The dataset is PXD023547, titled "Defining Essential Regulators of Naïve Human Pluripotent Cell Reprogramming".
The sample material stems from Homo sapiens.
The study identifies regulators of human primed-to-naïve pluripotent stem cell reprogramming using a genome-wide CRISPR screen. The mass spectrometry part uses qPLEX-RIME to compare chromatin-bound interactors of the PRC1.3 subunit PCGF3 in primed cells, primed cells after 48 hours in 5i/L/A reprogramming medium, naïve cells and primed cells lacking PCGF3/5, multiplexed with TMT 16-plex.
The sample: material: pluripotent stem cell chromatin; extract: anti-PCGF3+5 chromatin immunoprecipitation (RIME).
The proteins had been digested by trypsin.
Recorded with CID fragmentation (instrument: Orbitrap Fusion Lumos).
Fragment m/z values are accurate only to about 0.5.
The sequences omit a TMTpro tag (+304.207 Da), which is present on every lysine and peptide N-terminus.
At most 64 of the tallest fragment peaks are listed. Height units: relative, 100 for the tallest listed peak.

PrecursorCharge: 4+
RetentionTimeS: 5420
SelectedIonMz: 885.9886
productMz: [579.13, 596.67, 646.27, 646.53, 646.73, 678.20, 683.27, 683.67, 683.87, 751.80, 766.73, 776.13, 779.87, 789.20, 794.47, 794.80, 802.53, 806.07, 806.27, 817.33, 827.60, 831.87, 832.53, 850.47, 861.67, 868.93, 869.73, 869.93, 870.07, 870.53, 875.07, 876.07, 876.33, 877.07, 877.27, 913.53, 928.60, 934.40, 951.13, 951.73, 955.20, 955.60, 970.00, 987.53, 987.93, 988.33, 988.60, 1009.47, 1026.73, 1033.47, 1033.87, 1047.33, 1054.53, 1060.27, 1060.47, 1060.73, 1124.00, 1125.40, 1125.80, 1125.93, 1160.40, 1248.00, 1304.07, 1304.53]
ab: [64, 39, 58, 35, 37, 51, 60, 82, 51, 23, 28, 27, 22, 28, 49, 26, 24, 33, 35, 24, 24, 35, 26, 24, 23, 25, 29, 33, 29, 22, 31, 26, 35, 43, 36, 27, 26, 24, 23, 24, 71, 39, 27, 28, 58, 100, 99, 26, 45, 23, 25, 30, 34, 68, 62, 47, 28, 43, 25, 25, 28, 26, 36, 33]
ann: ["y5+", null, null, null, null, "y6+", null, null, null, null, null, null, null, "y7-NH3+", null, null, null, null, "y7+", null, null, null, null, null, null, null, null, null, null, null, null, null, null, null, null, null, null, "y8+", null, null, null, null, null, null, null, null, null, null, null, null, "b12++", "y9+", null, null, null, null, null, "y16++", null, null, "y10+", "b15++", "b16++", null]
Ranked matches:
- FLEQQNQVLQTKWELLQQVDTSTR, high, 90%
Modifications: only the fixed ones; Elemental formula: C145[13C]14H256N38[15N]4O48; Monoisotopic mass: 3539.9233 Da; Mass error: +0.6 ppm; Share of listed intensity explained: 16%; Backbone bonds with an ion: 8 of 23; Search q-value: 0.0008; Protein match: Keratin, type II cytoskeletal 1 (KRT1, P04264); Residues: 200-223; Taxon: Homo sapiens; Precursor neutral mass: 3539.925 Da; Order taken from the database: F1-V8, L9-K12, W13-E14, D20-R24